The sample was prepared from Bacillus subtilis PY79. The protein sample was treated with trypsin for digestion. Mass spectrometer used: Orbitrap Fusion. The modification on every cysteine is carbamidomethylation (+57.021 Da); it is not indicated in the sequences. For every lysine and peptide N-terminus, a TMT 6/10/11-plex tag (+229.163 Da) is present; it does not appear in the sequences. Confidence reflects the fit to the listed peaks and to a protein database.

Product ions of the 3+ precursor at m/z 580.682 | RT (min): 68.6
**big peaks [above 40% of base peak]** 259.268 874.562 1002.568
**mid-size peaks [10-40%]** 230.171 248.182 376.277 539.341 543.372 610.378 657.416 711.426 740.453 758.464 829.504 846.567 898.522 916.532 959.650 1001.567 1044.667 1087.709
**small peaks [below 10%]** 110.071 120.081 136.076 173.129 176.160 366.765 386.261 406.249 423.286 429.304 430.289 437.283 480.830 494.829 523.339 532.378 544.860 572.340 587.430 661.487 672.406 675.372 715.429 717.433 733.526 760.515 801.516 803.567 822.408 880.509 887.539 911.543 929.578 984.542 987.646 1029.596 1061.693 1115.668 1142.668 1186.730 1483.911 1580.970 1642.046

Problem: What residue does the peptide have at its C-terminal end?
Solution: Lysine [K].

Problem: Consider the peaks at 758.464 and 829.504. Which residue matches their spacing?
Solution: A residue mass of 71.037, that of alanine (A), matches the observed gap of 71.040.

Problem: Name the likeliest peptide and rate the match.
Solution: SIINTASITAYK - almost certain, 99%

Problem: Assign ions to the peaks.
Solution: 376.277 -> y1; 539.341 -> y2; 610.378 -> y3; 711.426 -> y4; 911.543 -> y6; 430.289 -> b2; 543.372 -> b3; 657.416 -> b4; 758.464 -> b5; 829.504 -> b6; 916.532 -> b7; 740.453 -> b5-18; 898.522 -> b7-18; 136.076 -> imm. Y; 230.171 -> cleaved tag

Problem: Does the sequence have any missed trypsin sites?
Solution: No.

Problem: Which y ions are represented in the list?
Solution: y1, y2, y3, y4 and y6.

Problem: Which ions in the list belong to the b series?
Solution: b2, b3, b4, b5, b6 and b7.

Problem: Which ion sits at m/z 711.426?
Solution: The signal at m/z 711.426 is annotated y4: the last 4 residues (TAYK), charge 1+.